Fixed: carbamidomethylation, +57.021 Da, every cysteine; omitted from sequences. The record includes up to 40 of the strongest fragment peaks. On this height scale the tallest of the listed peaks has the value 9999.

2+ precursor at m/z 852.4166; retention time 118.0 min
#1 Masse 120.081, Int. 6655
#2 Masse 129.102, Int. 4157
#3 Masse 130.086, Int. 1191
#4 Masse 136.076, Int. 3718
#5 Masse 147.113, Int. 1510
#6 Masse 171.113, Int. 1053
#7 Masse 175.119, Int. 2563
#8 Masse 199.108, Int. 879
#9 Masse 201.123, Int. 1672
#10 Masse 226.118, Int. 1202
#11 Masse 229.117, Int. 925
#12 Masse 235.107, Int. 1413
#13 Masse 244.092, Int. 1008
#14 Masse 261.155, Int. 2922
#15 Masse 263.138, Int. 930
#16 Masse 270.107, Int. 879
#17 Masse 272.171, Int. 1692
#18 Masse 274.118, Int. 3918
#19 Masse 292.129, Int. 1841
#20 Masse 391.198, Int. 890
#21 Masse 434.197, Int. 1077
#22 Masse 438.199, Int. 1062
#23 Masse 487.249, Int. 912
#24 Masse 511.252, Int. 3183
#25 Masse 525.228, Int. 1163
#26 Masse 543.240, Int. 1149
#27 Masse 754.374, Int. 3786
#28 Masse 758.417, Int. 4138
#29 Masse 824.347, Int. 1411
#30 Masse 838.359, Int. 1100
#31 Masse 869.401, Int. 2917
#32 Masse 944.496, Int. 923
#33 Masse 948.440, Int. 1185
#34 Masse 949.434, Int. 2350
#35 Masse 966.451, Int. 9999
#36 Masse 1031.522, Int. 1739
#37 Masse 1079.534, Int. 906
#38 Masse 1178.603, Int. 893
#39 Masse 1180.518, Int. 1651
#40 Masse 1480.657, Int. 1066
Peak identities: 147.113 (y(1)), 261.155 (y(2)), 511.252 (y(4)), 754.374 (y(7)), 869.401 (y(8)), 966.451 (y(9)), 1079.534 (y(10)), 292.129 (b(3)), 391.198 (b(4)), 129.102 (y(1)-H2O), 130.086 (y(1)-NH3), 948.440 (y(9)-H2O), 949.434 (y(9)-NH3), 274.118 (b(3)-H2O), 235.107 (internal-SF), 263.138 (internal-VY), 270.107 (internal-PN(+0.98)G), 543.240 (internal-PN(+0.98)GSVS), 120.081 (immonium F), 136.076 (immonium Y)
Shortlist:
  GSFVYALPN(+0.98)GSVSYNK, 0.99
Formula: C78H114N18O25; Calculated mass: 1702.8203 Da; Precursor error: -0.9 ppm; Explained intensity: 66%; Bond coverage: 9 of 15; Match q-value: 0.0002; Measured neutral mass: 1702.819 Da; Order taken from the database: G1-F3, Y5-A6, G10-V12, S13-Y14

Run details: Sample: Schistosoma mansoni. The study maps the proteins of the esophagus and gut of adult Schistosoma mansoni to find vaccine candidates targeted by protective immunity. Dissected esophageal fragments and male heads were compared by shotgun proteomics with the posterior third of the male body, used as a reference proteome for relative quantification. Recorded for this sample: material: male posterior third (back end); time: adult, 45 days after mouse infection; sex: male. Peptides were generated by digestion with trypsin.